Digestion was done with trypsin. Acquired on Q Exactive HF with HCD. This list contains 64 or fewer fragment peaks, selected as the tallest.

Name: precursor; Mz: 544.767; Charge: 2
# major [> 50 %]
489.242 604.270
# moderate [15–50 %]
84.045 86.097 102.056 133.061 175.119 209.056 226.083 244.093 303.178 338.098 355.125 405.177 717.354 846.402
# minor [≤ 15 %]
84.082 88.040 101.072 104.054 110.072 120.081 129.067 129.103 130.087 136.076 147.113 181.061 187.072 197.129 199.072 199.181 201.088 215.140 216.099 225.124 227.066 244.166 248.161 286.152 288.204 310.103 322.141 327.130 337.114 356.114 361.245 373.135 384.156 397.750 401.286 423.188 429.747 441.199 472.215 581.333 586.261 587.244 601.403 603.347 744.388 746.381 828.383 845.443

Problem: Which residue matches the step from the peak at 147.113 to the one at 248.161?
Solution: Delta = 101.048; match: threonine (T) (residue mass 101.048).

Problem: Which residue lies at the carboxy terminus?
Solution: K, lysine.

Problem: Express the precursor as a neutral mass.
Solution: 1087.519 Da, where the mass equals 2 times (m/z − 1.00728).

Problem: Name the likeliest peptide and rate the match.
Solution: {"DQTYGYITK": "99%"}

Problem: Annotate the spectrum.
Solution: [(84.045, "Imm-Q-NH3"), (84.082, "Imm-K-NH3"), (86.097, "Imm-L/I"), (88.040, "a(1)"), (101.072, "Imm-Q"), (129.103, "y(1)-H2O"), (130.087, "y(1)-NH3"), (136.076, "Imm-Y"), (147.113, "y(1)"), (216.099, "a(2)"), (226.083, "b(2)-H2O"), (227.066, "b(2)-NH3"), (244.093, "b(2)"), (248.161, "y(2)"), (322.141, "int(TYG)"), (327.130, "b(3)-H2O"), (361.245, "y(3)"), (384.156, "int(YGY)"), (581.333, "y(5)"), (744.388, "y(6)"), (845.443, "y(7)")]

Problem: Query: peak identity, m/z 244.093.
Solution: You are looking at b(2) at m/z 244.093, which corresponds to the first 2 residues (DQ), charge 1+.